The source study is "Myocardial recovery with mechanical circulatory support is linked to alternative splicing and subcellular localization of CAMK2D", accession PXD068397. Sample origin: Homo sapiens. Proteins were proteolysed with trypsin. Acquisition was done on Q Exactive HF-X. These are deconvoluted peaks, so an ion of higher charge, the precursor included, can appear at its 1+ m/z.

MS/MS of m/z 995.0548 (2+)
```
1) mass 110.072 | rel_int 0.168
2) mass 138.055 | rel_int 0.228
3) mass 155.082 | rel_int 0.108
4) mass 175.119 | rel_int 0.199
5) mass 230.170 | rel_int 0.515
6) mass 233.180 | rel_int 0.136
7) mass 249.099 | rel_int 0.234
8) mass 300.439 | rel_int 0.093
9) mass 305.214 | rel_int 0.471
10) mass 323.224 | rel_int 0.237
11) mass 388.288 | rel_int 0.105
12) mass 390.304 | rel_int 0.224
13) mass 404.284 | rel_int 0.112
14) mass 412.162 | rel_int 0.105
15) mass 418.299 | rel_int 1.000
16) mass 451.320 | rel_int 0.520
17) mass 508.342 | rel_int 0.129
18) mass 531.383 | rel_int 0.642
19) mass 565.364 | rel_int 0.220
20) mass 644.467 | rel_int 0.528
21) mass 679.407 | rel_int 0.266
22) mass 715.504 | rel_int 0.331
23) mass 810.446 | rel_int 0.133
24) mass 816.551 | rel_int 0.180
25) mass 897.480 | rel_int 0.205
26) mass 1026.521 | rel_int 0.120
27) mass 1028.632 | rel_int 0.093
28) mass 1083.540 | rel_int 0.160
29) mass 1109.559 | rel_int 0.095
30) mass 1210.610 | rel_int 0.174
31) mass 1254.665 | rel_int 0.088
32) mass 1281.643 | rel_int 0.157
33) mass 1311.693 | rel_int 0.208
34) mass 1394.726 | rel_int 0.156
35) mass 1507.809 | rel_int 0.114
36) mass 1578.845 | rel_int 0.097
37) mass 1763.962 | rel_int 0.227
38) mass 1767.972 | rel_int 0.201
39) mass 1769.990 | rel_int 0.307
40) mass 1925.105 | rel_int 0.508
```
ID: (+304.21)-LLLATM(+15.99)ESMNGGK(+304.21)
Confidence: very strong
Modifications: a TMTpro tag on the N-terminus, oxidation on M6 and a TMTpro tag on K13
Theoretical neutral mass: 1988.0932 Da
Explained intensity: 59%
Protein's organism: Homo sapiens
Precursor neutral mass: 1988.095 Da
Order taken from the database: none
Interpreted peaks:
- 305.21: intact tag
- 390.30: a1+
- 418.30: b1+
- 451.32: y1+
- 508.34: y2+
- 531.38: b2+
- 565.36: y3+
- 644.47: b3+
- 679.41: y4+
- 715.50: b4+
- 810.45: y5+
- 816.55: b5+
- 897.48: y6+
- 1026.52: y7+
- 1028.63: b7-CH4SO+
- 1109.56: y8-CH4SO+
- 1210.61: y9-CH4SO+
- 1281.64: y10-CH4SO+
- 1394.73: y11-CH4SO+
- 1507.81: y12-CH4SO+